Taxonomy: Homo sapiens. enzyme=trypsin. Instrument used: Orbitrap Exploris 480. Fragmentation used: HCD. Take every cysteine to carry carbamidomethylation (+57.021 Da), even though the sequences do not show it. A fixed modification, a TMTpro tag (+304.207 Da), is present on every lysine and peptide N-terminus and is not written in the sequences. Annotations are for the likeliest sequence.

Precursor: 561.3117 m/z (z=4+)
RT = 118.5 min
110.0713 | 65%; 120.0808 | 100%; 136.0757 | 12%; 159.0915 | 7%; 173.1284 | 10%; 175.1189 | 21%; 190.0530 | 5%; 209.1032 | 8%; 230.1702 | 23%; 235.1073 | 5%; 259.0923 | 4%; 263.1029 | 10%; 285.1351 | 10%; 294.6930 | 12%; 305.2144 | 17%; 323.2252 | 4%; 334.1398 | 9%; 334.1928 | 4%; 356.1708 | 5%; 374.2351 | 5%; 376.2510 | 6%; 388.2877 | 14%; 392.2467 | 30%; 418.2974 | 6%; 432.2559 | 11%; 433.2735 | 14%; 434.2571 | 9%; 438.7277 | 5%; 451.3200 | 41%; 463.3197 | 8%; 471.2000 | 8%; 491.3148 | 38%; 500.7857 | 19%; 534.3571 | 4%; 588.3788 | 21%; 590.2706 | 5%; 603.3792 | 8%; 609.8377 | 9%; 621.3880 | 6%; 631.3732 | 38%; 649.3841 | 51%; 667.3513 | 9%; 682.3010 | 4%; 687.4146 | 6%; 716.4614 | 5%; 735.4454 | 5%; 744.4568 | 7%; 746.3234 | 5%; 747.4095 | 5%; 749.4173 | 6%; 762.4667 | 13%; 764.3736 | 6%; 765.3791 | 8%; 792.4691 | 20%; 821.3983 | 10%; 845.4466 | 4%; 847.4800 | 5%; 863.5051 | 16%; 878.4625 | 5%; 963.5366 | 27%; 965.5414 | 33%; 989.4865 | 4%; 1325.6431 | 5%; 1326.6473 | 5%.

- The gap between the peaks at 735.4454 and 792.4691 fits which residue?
  Observed 57.0237, residue mass 57.0215, matched to glycine (G).

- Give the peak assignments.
  451.3200,y(1) +K
588.3788,y(2) +H
294.6930,y(2) 2+
735.4454,y(3) +F
792.4691,y(4) +G
863.5051,y(5) +A
432.2559,y(5) 2+
500.7857,y(6) 2+ +H
334.1928,y(6) 3+
609.8377,y(8) 2+ +AF
667.3513,y(9) 2+ +D
392.2467,b(1) +S
491.3148,b(2) +V
649.3841,b(4) +AS
762.4667,b(5) +L
631.3732,b(4)-H2O
744.4568,b(5)-H2O
463.3197,a(2)
534.3571,a(3)
621.3880,a(4)
209.1032,int HA
235.1073,int FD-CO
263.1029,int FD
285.1351,int FH
334.1398,int FDA
356.1708,int AFH
471.2000,int DAFH
110.0713,imm(H)
120.0808,imm(F)
305.2144,cleaved tag

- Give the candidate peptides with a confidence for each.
  SVASLFDAFHAGFHK
Posterior probability: 99%
Other contenders: none close

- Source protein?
  Probable E3 ubiquitin-protein ligase HERC4 (HERC4, Q5GLZ8), residues 908 to 922.

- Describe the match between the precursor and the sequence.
  Error -0.7 ppm vs. calculated m/z 561.3121.

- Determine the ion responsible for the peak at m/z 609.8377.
  The ion y(8) 2+ gives the peak at m/z 609.8377; it corresponds to the last 8 residues (AFHAGFHK), charge 2+.

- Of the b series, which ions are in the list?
  b1, b2, b4 and b5.